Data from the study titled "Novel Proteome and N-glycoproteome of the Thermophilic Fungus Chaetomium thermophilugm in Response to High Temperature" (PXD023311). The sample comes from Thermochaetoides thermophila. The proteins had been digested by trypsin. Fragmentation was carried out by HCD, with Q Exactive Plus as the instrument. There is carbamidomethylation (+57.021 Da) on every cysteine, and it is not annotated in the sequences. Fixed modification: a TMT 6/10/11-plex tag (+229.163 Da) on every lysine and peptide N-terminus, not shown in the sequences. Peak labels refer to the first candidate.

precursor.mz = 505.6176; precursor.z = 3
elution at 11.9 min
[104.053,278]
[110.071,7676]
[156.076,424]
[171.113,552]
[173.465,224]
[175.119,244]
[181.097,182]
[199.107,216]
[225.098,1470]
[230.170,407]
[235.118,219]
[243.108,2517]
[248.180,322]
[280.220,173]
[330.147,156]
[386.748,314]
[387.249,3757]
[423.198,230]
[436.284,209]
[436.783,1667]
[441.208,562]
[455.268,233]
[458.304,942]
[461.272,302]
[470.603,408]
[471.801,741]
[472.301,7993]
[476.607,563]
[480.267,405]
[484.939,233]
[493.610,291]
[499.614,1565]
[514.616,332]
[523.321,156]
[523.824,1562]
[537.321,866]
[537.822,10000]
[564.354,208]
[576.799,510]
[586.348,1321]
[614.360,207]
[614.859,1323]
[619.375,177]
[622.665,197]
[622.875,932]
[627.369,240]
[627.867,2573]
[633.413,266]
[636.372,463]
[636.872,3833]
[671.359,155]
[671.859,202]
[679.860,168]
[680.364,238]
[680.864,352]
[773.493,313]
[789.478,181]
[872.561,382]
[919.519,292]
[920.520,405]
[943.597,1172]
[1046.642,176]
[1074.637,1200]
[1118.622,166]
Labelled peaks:
104.053 → imm(M)
110.071 → imm(H)
171.113 → internal VA
181.097 → internal PT-H2O
199.107 → internal PT
225.098 → y2-H2O
230.170 → cleaved tag
243.108 → y2
330.147 → internal MPT
387.249 → b3++
423.198 → y4-H2O
436.783 → b4++
441.208 → y4
472.301 → b5++
499.614 → precursor-H2O+++
537.822 → b6++
586.348 → b7++
627.867 → b8-H2O++
636.872 → b8++
773.493 → b3
872.561 → b4
943.597 → b5
1046.642 → a6
1074.637 → b6
What it could be:
1) KADVAMPTHS [0.99]
Mods: only the fixed ones; Protein match: methylmalonate-semialdehyde dehydrogenase (CoA acylating) (CTHT_0053600, G0SBH5); Taxon: Chaetomium thermophilum; Stretches of unproven order: K1-D3, H9-S10